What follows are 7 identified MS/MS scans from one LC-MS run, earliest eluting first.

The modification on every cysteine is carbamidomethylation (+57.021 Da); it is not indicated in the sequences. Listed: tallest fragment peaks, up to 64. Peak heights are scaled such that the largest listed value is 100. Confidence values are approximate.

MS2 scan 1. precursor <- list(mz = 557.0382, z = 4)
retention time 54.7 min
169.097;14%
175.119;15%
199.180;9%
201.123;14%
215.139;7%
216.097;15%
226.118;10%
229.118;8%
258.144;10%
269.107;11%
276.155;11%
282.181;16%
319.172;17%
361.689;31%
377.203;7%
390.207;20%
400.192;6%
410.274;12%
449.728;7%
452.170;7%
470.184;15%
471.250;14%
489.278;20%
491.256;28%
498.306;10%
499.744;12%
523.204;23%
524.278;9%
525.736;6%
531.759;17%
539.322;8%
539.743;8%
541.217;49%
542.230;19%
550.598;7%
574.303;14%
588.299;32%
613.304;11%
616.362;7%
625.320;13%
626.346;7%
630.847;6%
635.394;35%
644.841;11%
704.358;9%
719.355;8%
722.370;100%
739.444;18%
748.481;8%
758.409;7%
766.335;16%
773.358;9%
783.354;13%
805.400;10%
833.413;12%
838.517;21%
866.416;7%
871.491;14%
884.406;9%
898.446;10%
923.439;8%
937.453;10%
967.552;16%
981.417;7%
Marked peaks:
276.155 y2 +EK
377.203 y3 +T
524.278 y4 +F
625.320 y5 +T
722.370 y6 +P
361.689 y6 2+
937.453 y8 +SQ
269.107 b2 +HM
470.184 b4 +NS
541.217 b5 +A
766.335 b7 +PQ
531.759 b10 2+ +KPA
588.299 b11 2+ +L
644.841 b12 2+ +I
258.144 y2-H2O
704.358 y6-H2O
833.413 y7-NH3
452.170 b4-H2O
523.204 b5-H2O
169.097 int. AP
201.123 int. IS
216.097 int. SQ
226.118 int. PQ
282.181 int. PAL
410.274 int. KPAL
Suggested sequence: HMNSAPQKPALISQPTFTEK
Conf.: 0.99
Probable second peptide in the scan: PGHLQEGFGCVVTNR, charge 3, m/z 557.61; its peaks: y1 175.119, y3 390.207, y4 489.278, y7 805.400, b8 866.416, b9 923.439

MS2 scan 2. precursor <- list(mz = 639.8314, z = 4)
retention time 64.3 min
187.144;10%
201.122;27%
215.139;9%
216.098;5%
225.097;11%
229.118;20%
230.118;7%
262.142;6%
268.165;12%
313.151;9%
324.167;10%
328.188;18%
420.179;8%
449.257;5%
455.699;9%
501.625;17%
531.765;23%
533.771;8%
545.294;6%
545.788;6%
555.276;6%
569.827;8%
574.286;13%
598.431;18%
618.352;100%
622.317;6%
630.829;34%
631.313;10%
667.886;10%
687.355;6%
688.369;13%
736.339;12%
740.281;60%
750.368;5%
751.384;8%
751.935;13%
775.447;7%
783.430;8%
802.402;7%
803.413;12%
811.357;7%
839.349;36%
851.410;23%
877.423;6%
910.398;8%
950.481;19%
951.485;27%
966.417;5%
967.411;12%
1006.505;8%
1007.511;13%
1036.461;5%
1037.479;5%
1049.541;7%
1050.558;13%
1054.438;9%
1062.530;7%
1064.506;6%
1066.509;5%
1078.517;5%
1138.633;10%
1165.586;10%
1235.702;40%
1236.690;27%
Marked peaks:
598.431 y5
1138.633 y10
569.827 y10 2+
1235.702 y11 +P
618.352 y11 2+
667.886 y12 2+ +V
751.935 y14 2+ +PA
501.625 y14 3+
225.097 b2 +SH
324.167 b3 +V
740.281 b7
839.349 b8 +V
420.179 b8 2+
910.398 b9 +A
455.699 b9 2+
967.411 b10 +G
1054.438 b11 +S
811.357 a8
201.122 int. VE-CO
216.098 int. AGS
229.118 int. VE
268.165 int. PAV
313.151 int. AGSP
Suggested sequence: SHVEDGDVAGSPAVPPAEQDPIKLK
Conf.: 0.90

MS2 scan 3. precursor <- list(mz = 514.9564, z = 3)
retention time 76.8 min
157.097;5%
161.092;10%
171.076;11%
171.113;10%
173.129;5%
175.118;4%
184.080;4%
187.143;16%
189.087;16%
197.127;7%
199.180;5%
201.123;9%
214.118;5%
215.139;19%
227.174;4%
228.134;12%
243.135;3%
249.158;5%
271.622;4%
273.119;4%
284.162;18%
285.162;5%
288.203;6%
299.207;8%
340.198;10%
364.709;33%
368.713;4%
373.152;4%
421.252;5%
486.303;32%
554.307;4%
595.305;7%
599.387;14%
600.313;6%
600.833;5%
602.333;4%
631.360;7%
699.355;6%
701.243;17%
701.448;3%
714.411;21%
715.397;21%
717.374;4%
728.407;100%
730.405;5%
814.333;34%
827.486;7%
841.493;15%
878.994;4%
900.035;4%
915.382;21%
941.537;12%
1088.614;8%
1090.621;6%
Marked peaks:
486.303 y4
599.387 y5 +L
714.411 y6 +D
827.486 y7 +I
941.537 y8 +N
1088.614 y9 +F
715.397 y13 2+
171.113 b2 +LG
228.134 b3 +G
602.333 b6 +VQF
600.313 y10-NH3 2+
699.355 b7-NH3
214.118 int. GGV
340.198 int. PNK
Suggested sequence: LGGVQFNIDLPNKK
Conf.: 0.99

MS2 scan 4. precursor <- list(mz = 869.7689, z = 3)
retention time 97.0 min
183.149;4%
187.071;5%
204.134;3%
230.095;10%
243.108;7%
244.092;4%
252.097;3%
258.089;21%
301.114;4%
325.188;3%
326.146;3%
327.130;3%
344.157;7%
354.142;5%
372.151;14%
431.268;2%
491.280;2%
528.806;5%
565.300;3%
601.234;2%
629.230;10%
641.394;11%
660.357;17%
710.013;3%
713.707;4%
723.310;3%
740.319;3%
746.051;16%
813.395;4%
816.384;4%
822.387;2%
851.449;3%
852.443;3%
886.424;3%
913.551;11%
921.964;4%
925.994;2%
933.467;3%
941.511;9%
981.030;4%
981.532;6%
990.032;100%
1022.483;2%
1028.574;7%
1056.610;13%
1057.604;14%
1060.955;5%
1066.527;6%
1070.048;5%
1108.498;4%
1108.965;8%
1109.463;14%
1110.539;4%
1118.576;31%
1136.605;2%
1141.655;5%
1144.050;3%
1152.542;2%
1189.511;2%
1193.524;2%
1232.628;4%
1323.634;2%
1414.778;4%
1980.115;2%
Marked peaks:
204.134 y2 +GK
641.394 y6
913.551 y9 +GSK
1028.574 y10 +D
1141.655 y11 +L
1414.778 y13 +CL
941.511 y18 2+
990.032 y19 2+ +P
1070.048 y20 2+ +C
1118.576 y21 2+ +P
243.108 b4
372.151 b5 +E
629.230 b7 +PC
1193.524 b13
981.030 y19-H2O 2+
981.532 y19-NH3 2+
354.142 b5-H2O
344.157 a5
187.071 int. GE
230.095 int. PC-CO
244.092 int. GGE
258.089 int. PC
301.114 int. GGGE
325.188 int. PLN
565.300 int. PPEAAV
Suggested sequence: AGGGEPCPPEAAVCLLDGSKPLNLGK
Conf.: 0.90

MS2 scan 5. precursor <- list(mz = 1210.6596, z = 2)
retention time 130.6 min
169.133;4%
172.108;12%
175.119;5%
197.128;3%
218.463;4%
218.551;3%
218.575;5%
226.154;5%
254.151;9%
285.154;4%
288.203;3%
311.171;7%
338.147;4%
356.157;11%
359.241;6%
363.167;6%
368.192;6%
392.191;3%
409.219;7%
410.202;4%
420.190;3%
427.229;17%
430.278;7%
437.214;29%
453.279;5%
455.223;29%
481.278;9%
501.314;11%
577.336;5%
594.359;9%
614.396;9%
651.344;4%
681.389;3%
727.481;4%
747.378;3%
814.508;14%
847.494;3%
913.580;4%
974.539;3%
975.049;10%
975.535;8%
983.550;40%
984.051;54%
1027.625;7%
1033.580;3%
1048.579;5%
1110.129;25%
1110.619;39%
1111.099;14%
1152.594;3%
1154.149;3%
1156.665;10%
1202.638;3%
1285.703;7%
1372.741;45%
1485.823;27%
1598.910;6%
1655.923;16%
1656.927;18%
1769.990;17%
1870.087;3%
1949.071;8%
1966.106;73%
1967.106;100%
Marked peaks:
175.119 y1 +R
288.203 y2 +L
359.241 y3 +A
430.278 y4 +A
501.314 y5 +A
614.396 y6 +L
727.481 y7 +L
814.508 y8 +S
913.580 y9 +V
1027.625 y10 +N
1156.665 y11 +E
1285.703 y12 +E
1372.741 y13 +S
1485.823 y14 +I
1598.910 y15 +L
1655.923 y16 +G
1769.990 y17 +N
1966.106 y19 +PV
983.550 y19 2+
1110.129 y22 2+ +PGV
356.157 b5
455.223 b6 +V
651.344 b8 +PV
1048.579 b12
1949.071 y19-NH3
974.539 y19-H2O 2+
975.049 y19-NH3 2+
338.147 b5-H2O
437.214 b6-H2O
747.378 b9-H2O
427.229 a6
169.133 int. VP-CO
197.128 int. VP
254.151 int. PGV
285.154 int. NGL
311.171 int. PVN
368.192 int. PVNG
481.278 int. PVNGL
594.359 int. PVNGLI
984.051 y19 2+ M+1
1656.927 y16 M+1
1967.106 y19 M+1
Suggested sequence: GGSPGVPVNGLISEENVSLLAAALR
Conf.: 0.99

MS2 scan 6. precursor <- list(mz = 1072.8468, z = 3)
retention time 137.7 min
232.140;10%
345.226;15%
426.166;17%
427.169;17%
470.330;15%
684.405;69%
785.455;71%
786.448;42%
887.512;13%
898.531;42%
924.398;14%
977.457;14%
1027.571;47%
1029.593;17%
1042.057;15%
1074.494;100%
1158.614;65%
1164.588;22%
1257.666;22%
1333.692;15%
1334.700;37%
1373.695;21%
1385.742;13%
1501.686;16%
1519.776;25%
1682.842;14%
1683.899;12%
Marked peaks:
232.140 y2 +GR
345.226 y3 +I
684.405 y6 +PEI
785.455 y7 +T
898.531 y8 +I
1027.571 y9 +E
1158.614 y10 +M
1257.666 y11 +V
1519.776 y13 +FD
1682.842 y14 +Y
426.166 int. YFD
Suggested sequence: ALQSTEMGNNGNLGFYFDVMEITPEIIGR
Conf.: 0.90

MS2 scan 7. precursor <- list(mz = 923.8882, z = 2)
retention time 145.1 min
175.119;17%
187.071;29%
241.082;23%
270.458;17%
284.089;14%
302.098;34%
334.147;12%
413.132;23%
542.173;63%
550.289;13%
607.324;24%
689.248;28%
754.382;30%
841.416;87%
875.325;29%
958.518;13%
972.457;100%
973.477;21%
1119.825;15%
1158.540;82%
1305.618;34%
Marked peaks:
175.119 y1 +R
550.289 y4 +DFL
607.324 y5 +G
754.382 y6 +F
841.416 y7 +S
972.457 y8 +M
1158.540 y9 +W
1305.618 y10 +F
241.082 b2 +[-17.0265]-QE
413.132 b4 +DG
542.173 b5 +E
689.248 b6 +F
875.325 b7 +W
187.071 int. GE
284.089 int. EDG-H2O
302.098 int. EDG
Suggested sequence: [-17.0265]-QEDGEFWMSFGDFLR
Conf.: 0.99

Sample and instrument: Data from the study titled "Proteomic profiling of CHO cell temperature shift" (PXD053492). Biological source: Cricetulus griseus. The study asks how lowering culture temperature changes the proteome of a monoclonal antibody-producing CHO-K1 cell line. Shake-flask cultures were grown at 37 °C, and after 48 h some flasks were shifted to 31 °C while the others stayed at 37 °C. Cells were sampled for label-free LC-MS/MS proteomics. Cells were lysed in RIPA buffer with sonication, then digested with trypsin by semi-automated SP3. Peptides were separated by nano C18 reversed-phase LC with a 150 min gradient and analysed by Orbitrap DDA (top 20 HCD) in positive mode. Digestion enzyme: trypsin. MS/MS on Orbitrap Eclipse, fragmentation by HCD.